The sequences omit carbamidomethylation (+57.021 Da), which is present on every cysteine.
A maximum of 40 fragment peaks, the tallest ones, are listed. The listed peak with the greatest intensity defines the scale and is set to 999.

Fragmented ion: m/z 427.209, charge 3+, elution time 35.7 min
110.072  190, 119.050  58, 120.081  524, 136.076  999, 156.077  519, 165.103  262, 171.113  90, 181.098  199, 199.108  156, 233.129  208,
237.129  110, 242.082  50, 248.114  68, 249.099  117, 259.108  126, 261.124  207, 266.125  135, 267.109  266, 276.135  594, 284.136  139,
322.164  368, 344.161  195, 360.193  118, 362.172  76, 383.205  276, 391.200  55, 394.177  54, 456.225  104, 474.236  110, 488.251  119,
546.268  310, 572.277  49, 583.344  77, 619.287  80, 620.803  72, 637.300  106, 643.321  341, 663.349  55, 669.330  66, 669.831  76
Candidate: FQPTYPYVQH (0.99)
Elemental formula: C62H82N14O16; Calculated mass: 1278.6033 Da; Intensity explained: 86%; Bond coverage: 7 of 9; From protein: Low-density lipoprotein receptor class A domain-containing protein 4 (LDLRAD4, O15165); Position in protein: 155-164; Measured neutral mass: 1278.605 Da
Labelled peaks:
  110.072 imm H
  120.081 imm F
  136.076 imm Y
  156.077 y1
  171.113 int(PT-CO)
  181.098 int(PT-H2O)
  199.108 int(PT)
  233.129 int(YP-CO)
  259.108 b2-NH3
  261.124 int(YP)
  266.125 y2-H2O
  267.109 y2-NH3
  276.135 b2
  284.136 y2
  322.164 y5(2+)
  344.161 int(PTY-H2O)
  360.193 int(PYV)
  362.172 int(PTY)
  383.205 y3
  391.200 int(YVQ)
  456.225 b4-H2O
  474.236 b4
  488.251 int(PYVQ)
  546.268 y4
  619.287 b5-H2O
  637.300 b5
  643.321 y5

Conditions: Sample: Homo sapiens. Fragmentation used: HCD.